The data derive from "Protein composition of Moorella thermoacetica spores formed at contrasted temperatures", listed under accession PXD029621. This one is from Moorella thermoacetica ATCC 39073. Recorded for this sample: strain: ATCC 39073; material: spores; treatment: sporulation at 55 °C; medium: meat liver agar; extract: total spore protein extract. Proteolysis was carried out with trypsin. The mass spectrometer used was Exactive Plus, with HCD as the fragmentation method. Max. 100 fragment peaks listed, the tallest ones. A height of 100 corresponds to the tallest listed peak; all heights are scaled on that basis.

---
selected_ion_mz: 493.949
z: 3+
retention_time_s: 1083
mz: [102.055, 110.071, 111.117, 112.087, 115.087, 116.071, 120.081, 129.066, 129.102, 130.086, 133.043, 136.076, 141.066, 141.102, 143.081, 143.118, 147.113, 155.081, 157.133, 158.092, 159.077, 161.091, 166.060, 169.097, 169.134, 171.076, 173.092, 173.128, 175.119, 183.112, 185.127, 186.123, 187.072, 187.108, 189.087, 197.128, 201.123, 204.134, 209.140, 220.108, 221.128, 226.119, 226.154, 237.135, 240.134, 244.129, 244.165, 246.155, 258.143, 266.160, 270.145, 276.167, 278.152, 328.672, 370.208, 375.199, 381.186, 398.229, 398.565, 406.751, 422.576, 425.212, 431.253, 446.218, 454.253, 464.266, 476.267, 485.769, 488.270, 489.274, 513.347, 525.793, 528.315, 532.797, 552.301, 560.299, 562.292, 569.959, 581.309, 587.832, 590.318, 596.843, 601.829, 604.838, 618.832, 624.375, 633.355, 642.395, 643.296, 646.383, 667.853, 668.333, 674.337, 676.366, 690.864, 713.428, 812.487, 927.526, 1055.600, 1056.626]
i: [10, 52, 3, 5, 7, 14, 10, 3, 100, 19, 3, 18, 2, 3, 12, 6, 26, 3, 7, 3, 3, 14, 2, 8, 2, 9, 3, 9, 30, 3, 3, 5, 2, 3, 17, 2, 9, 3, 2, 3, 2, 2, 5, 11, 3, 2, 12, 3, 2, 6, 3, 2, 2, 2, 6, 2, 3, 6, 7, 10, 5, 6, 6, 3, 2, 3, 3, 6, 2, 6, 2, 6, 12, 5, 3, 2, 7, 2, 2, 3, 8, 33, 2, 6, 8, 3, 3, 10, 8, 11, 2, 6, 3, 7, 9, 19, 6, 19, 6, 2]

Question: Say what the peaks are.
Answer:
102.055 Imm-E
110.071 Imm-H
112.087 Imm-R-NH3
129.102 y1-H2O
130.086 y1-NH3
147.113 y1
161.091 a2
171.076 b2-H2O
173.128 int TV-CO
183.112 int TV-H2O
189.087 b2
201.123 int TV
209.140 int VH-CO
226.154 y2-H2O
237.135 int VH
244.129 int KD
244.165 y2
266.160 int HK
270.145 b3-H2O
375.199 b7-H2O++
381.186 int HKD
398.229 y10+++
398.565 y10+++ isotope
406.751 y7++
425.212 b4
431.253 y11+++
464.266 y8++
488.270 p-NH3+++
513.347 y4
528.315 y9++
562.292 b10++
587.832 y10-H2O++
596.843 y10++
618.832 b11++
624.375 y5-H2O
642.395 y5
646.383 y11++
668.333 b6
713.428 y6
812.487 y7
927.526 y8
1055.600 y9

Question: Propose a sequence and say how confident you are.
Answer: STVHKDVAERLPK, probability 99%